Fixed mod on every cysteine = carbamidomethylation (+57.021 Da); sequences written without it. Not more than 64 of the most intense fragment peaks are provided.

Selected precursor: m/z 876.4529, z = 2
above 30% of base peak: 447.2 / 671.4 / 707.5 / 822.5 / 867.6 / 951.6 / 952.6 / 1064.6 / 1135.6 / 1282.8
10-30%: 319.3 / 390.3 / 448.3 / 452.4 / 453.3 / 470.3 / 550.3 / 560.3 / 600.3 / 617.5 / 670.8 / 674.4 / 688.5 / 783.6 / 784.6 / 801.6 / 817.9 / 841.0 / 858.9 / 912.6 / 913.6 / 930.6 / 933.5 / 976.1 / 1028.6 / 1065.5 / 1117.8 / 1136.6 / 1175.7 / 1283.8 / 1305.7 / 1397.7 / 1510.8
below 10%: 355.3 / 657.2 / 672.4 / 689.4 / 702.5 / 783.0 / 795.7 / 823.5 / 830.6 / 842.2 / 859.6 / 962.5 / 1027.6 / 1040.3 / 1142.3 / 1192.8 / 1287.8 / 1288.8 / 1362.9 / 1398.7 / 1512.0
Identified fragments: 319.3 is y3 +GSR; 390.3 is y4 +A; 447.2 is y5 +G; 560.3 is y6 +L; 707.5 is y7 +F; 822.5 is y8 +D; 951.6 is y9 +E; 1064.6 is y10 +I; 1135.6 is y11 +A; 1282.8 is y12 +F; 1397.7 is y13 +D; 1510.8 is y14 +L; 355.3 is b3 +QLL; 470.3 is b4 +D; 617.5 is b5 +F; 688.5 is b6 +A; 801.6 is b7 +I; 930.6 is b8 +E; 1192.8 is b10 +DF; 1305.7 is b11 +L; 1362.9 is b12 +G; 452.4 is b4-H2O; 600.3 is b5-NH3; 671.4 is b6-NH3; 783.6 is b7-H2O; 784.6 is b7-NH3; 912.6 is b8-H2O; 1027.6 is b9-H2O; 1028.6 is b9-NH3; 1175.7 is b10-NH3; 1287.8 is b11-H2O; 867.6 is precursor-H2O(2+); 448.3 is y5 13C; 672.4 is b6-NH3 13C; 823.5 is y8 13C; 952.6 is y9 13C; 1065.5 is y10 13C; 1136.6 is y11 13C; 1283.8 is y12 13C; 1398.7 is y13 13C; 1512.0 is y14 13C
Match: QLLDFAIEDFLGAGSR
Certainty: 0.99
Formula: C79H122N20O25
From protein: Uncharacterized protein (Tb10.70.1890, Q38B81)
Protein positions: 138-153
Organism: Trypanosoma brucei
Observed mass: 1750.891 Da

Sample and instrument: Species: Trypanosoma brucei brucei TREU927. Recorded for this sample: strain: TREU927; material: affinity-purified mitoribosomal small subunit assembly intermediate. Digested with trypsin. The measurements were made on LTQ Orbitrap Elite. Expect fragment mass errors of up to 0.5 m/z.